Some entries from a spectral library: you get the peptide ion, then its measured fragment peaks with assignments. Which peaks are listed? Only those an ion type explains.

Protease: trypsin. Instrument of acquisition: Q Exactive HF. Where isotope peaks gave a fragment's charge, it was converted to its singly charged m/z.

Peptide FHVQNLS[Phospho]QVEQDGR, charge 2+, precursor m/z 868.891
picco 120.081 int. 3 (Imm-F)
picco 175.119 int. 3 (y1)
picco 209.140 int. 6 (internal-HV-CO)
picco 228.134 int. 3 (internal-VQ)
picco 232.141 int. 34 (y2)
picco 237.135 int. 5 (internal-HV)
picco 257.140 int. 15 (a2)
picco 285.135 int. 100 (b2)
picco 342.176 int. 2 (internal-VQN)
picco 347.168 int. 3 (y3)
picco 365.192 int. 5 (internal-HVQ)
picco 384.203 int. 42 (b3)
picco 475.227 int. 8 (y4)
picco 512.262 int. 6 (b4)
picco 604.268 int. 8 (y5)
picco 609.279 int. 2 (b5-NH3)
picco 626.303 int. 3 (b5)
picco 703.337 int. 5 (y6)
picco 739.388 int. 3 (b6)
picco 746.368 int. 4 (y13-H3PO4++)
picco 814.368 int. 3 (y7-NH3)
picco 819.902 int. 3 (prec-H3PO4++)
picco 831.396 int. 5 (y7)
picco 900.417 int. 14 (y8-H3PO4)
picco 998.390 int. 2 (y8)
picco 1013.503 int. 17 (y9-H3PO4)
picco 1127.544 int. 25 (y10-H3PO4)
picco 1255.603 int. 29 (y11-H3PO4)
picco 1354.671 int. 50 (y12-H3PO4)
picco 1452.638 int. 3 (y12)
Probability correct: 0.99